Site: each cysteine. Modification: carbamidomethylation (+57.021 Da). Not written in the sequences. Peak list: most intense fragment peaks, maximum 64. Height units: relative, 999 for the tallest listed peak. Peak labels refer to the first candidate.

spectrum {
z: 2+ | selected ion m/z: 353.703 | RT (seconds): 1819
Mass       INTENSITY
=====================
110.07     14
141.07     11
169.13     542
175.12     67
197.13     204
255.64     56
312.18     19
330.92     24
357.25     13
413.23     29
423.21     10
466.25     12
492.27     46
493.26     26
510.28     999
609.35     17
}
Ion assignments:
175.12	y1+
312.18	y2+
413.23	y3+
510.28	y4+
255.64	y4++
609.35	y5+
197.13	b2+
492.27	y4-H2O+
169.13	a2+
110.07	Imm-H
Match: PVPTHR
Conf.: 99%
Theoretical neutral mass: 705.3922 Da; Observed mass: 705.391 Da; Order not shown by the fragments: none

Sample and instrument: Material from Homo sapiens was analysed. Fragmented by HCD.